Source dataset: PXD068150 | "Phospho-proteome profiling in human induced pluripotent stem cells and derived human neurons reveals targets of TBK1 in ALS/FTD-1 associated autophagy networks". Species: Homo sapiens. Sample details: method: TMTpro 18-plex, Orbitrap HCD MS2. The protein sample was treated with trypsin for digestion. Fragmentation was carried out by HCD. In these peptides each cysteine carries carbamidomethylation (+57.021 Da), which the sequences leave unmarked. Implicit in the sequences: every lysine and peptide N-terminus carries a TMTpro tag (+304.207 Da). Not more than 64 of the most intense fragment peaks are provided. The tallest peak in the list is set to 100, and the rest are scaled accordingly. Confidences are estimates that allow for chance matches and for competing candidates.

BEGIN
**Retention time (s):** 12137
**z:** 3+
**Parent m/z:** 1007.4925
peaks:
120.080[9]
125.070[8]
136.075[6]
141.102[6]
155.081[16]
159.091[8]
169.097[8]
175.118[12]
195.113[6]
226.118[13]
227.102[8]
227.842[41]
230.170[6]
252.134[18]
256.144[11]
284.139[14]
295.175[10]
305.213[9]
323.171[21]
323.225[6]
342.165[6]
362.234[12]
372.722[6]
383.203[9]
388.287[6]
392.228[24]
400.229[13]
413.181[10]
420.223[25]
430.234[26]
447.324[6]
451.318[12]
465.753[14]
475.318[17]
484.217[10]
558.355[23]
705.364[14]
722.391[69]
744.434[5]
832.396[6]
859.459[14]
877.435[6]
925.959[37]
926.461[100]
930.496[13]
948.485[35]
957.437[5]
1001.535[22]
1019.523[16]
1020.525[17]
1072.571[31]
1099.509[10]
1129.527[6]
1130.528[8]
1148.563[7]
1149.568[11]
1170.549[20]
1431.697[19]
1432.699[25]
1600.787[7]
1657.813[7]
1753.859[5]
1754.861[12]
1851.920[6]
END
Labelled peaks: [(175.12, "y1"), (400.23, "y3"), (722.39, "y6"), (948.49, "y8"), (1019.52, "y9"), (1148.56, "y10"), (1431.70, "y12"), (1753.86, "y16"), (877.44, "y16++"), (925.96, "y17++"), (362.23, "b1"), (475.32, "b2"), (957.44, "b5"), (1099.51, "b7"), (1170.55, "b8"), (383.20, "y3-NH3"), (705.36, "y6-NH3"), (558.36, "b3-H3PO4"), (744.43, "b4-H3PO4"), (859.46, "b5-H3PO4"), (930.50, "b6-H3PO4"), (1001.54, "b7-H3PO4"), (1072.57, "b8-H3PO4"), (447.32, "a2"), (141.10, "int AP-CO"), (155.08, "int PG"), (169.10, "int AP"), (195.11, "int PP"), (226.12, "int PQ"), (227.10, "int PE"), (252.13, "int PPG"), (256.14, "int PW-CO"), (284.14, "int PW"), (323.17, "int PPQ"), (413.18, "int PWE"), (420.22, "int PPQP"), (484.22, "int APWE"), (159.09, "imm W"), (305.21, "cleaved tag"), (1020.53, "y9 isotope"), (1432.70, "y12 isotope")]
Best hit: GLT(ph)WDAAAPPGPAPWEAPEPPQPQR, probability 0.99
PTMs: phosphorylation on T3; Precursor error: +0.1 ppm; Cleavages seen: 13 of 24; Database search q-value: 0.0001; Neutral mass: 3019.456 Da